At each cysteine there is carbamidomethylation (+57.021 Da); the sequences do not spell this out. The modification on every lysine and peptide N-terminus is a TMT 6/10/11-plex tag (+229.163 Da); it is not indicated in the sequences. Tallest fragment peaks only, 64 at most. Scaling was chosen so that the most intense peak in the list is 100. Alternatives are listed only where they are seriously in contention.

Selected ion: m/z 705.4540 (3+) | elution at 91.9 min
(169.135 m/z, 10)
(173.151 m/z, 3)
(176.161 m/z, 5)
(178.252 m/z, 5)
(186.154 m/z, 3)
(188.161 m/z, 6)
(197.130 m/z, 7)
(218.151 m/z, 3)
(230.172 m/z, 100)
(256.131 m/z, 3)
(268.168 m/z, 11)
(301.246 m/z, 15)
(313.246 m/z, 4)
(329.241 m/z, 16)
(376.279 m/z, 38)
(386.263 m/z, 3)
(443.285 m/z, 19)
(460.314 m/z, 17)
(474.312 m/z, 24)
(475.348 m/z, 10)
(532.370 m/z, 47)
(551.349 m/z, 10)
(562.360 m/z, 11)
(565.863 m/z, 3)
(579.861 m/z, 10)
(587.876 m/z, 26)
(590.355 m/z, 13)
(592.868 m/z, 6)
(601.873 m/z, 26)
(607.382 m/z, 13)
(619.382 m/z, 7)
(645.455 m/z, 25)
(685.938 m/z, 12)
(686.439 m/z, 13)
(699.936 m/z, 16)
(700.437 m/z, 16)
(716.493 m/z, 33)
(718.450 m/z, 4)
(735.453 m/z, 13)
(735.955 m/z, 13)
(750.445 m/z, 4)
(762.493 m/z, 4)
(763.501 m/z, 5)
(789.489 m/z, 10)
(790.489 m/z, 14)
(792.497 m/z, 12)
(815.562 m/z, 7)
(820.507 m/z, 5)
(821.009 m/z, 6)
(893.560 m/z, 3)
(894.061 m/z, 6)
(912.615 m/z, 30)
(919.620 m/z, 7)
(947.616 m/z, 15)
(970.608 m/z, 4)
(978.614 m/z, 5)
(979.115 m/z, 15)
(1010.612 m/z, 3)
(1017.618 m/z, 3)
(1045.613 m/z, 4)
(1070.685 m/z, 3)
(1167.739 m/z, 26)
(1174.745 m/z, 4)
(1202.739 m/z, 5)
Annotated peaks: 376.279 y1+, 475.348 y2+, 532.370 y3+, 645.455 y4+, 716.493 y5+, 815.562 y6+, 912.615 y7+, 1070.685 y9+, 1167.739 y10+, 893.560 y13++, 329.241 b1+, 443.285 b2+, 590.355 b3+, 947.616 b4+, 474.312 b4++, 551.349 b6++, 1202.739 b7+, 601.873 b7++, 699.936 b9++, 735.453 b10++, 820.507 b12++, 592.868 b7-H2O++, 301.246 a1+, 562.360 a3+, 919.620 a4+, 1174.745 a7+, 169.135 int. PV-CO, 197.130 int. PV, 256.131 int. PGT, 268.168 int. PVA, 619.382 int. NFK, 230.172 whole tag, 700.437 b9++ 13C, 735.955 b10++ 13C, 821.009 b12++ 13C, 894.061 y13++ 13C
Proposed peptide: VNFKPGTPVALGVK
Confidence in the match: very high, 99%
Modified residues: only the fixed ones
Formula: C91[13C]12H171N20[15N]3O23
Precursor mass error: +8.0 ppm
Matched intensity: 74%
Bond coverage: 13 of 13
Source protein: Molybdopterin molybdenumtransferase (Dhaf_4098, B8FTL5)
Neutral mass: 2113.340 Da

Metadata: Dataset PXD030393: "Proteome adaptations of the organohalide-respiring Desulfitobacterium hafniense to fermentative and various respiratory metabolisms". Species: Desulfitobacterium hafniense DCB-2. Recorded for this sample: strain: DCB-2; material: cells; extract: OFF-Gel peptide fraction; fraction: 12. Protease for the digest: trypsin. Instrument used: Orbitrap Fusion Lumos. Fragmentation used: HCD.